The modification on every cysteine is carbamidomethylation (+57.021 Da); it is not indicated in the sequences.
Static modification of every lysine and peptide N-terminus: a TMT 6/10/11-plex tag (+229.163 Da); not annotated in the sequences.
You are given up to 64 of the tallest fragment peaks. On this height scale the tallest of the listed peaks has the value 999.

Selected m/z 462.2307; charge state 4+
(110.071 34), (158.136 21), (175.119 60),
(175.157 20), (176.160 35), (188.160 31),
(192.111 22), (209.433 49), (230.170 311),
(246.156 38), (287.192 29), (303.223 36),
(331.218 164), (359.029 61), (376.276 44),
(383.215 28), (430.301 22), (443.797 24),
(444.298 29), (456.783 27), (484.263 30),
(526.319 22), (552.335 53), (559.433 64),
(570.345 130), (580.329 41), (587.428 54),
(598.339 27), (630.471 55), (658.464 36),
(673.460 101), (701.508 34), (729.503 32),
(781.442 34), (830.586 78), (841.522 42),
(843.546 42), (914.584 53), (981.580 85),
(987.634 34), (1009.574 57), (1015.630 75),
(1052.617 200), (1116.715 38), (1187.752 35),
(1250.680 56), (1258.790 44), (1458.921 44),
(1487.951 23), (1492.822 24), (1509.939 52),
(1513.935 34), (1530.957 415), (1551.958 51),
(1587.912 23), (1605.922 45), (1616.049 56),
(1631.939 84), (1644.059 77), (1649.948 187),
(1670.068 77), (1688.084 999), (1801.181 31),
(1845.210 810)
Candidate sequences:
#1 TPS[Phospho]TAS[Phospho]AKTHAR (prob. 50%)
#2 TPST[Phospho]AS[Phospho]AKTHAR (prob. 40%)
Matched peaks (best match): 230.170 is whole tag, 1052.617 is y8-H3PO4, 331.218 is b1, 981.580 is y7-H3PO4, 175.119 is y1, 841.522 is y5, 246.156 is y2, 303.223 is a1, 110.071 is imm. H, 484.263 is y4, 383.215 is y3, 598.339 is b4-H3PO4, 456.783 is y6^2, 192.111 is y3^2

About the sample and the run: The sample is from Homo sapiens. The sample: strain: SPC2 induced pluripotent stem cell line; material: iPSC-derived alveolar epithelial type 2 cells; time: day 113 of differentiation; medium: CK+DCI medium, 3D Matrigel alveolospheres. The digest was prepared with trypsin. The instrument used was Q Exactive HF-X. Peaks come from MaxQuant's processed lists, in which most multiply charged fragments are given as 1+.